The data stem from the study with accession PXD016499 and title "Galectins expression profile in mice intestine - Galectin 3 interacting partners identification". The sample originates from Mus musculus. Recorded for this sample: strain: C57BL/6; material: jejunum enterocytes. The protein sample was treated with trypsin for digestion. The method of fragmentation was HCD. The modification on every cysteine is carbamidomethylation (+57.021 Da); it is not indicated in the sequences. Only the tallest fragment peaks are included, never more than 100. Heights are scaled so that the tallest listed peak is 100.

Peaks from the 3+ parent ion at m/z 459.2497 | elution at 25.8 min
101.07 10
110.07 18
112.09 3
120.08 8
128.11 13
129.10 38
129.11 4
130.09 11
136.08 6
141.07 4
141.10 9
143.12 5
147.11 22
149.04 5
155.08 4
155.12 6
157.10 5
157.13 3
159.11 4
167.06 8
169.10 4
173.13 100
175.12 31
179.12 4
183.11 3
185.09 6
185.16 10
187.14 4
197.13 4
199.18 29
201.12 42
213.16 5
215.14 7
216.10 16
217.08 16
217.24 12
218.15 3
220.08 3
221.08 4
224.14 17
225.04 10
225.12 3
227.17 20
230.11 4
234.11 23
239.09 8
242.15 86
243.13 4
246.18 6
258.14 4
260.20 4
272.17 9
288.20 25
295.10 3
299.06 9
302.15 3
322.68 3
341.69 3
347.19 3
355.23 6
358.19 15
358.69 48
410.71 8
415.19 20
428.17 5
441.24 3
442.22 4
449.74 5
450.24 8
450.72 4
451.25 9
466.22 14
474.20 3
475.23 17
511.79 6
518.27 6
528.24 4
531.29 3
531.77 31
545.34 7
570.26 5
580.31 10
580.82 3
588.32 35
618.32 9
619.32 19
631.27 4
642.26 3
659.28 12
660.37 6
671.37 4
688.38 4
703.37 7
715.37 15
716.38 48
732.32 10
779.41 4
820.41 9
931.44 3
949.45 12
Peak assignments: y1 +R 175.12, y5 660.37, y6 +C 820.41, y6^2 410.71, y7 +E 949.45, y7^2 475.23, y8^2 +L 531.77, y9^2 +L 588.32, b2 +SL 201.12, y7-H2O 931.44, y7-H2O^2 466.22, b2-H2O 183.11, a2 173.13, immonium R-NH3 112.09, immonium R 129.11
Possible peptides:
1) SLLLECDKNKR [confident, 99%]
Elemental formula: C57H102N18O19S | Precursor mass error: -1.2 ppm | Bonds covered: 6 of 10 | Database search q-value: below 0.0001 | Protein: Unconventional myosin-VIIb (Myo7b, Q99MZ6) | Residues: 1974-1984 | Organism: Mus musculus | Measured neutral mass: 1374.727 Da | Order taken from the database: S1-L2, D7-K10